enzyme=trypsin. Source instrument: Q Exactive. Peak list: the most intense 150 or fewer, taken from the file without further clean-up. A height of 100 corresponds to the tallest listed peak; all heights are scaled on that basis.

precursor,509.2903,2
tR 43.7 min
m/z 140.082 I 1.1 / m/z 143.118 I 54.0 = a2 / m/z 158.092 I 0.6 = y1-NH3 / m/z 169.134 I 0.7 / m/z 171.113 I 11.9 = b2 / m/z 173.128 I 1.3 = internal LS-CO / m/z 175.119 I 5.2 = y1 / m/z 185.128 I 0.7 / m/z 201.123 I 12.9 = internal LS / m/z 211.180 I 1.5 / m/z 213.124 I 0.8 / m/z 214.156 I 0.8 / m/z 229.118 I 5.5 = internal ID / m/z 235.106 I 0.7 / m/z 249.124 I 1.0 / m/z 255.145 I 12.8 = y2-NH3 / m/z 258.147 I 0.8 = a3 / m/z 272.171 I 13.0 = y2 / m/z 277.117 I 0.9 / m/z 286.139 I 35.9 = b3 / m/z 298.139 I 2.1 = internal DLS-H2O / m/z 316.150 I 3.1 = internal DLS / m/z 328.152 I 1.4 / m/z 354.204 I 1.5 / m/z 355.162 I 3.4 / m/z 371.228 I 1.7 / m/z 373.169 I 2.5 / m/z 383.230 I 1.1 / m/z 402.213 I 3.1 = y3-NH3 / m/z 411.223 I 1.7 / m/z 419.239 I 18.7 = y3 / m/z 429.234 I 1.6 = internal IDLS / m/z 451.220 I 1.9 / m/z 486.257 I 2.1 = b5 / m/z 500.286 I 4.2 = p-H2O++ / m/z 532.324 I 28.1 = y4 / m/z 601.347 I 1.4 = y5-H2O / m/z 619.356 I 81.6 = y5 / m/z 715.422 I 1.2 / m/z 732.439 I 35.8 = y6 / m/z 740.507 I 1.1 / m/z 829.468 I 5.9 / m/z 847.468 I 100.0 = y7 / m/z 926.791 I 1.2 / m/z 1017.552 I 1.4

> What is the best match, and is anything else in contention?
GIDLSLFPR
Conf.: very high

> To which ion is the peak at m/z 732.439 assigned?
It is y6 at m/z 732.439: the last 6 residues (LSLFPR), charge 1+.